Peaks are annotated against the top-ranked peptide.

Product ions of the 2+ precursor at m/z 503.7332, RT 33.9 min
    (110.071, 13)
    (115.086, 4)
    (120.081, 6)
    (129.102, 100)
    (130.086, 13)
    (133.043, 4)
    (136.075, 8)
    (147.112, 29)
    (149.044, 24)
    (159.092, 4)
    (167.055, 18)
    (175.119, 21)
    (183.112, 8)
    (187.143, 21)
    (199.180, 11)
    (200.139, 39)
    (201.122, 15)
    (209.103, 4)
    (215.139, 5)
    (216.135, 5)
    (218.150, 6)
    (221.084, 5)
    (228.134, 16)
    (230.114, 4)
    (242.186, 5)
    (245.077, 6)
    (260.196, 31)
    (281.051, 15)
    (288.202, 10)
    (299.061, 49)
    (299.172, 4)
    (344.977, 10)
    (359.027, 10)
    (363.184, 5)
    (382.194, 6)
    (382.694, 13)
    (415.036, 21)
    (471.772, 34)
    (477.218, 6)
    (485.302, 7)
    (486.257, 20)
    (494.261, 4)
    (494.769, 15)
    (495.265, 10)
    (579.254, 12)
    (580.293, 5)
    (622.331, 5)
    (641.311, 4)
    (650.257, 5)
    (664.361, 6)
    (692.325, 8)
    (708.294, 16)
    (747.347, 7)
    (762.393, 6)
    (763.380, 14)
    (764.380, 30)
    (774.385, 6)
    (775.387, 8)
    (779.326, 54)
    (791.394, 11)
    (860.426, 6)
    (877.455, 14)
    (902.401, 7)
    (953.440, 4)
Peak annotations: 779.326 y(7)+; 200.139 a(2)+; 175.119 y(1)+; 708.294 y(6)+; 228.134 b(2)+; 579.254 y(5)+; 363.184 y(3)+; 299.172 b(3)+
Interpretation: NLAESEGMR, probability 99%
Error: -3.1 ppm
Bonds covered: 5 of 8
Protein match: Xaa-Pro aminopeptidase 1 (Xpnpep1, A0A8C2MYB7)
Location: 371-379
Observed mass: 1005.452 Da

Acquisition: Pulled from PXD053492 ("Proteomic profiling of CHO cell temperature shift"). The material is from Cricetulus griseus. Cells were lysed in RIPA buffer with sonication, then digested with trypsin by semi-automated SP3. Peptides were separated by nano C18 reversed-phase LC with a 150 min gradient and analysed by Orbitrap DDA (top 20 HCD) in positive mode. The sample: strain: CHO-K1 (monoclonal antibody producing); material: cells; medium: SFM-II; treatment: 37 °C (no shift). Proteins were subjected to digestion with trypsin. Fragmentation: HCD; instrument: Orbitrap Eclipse.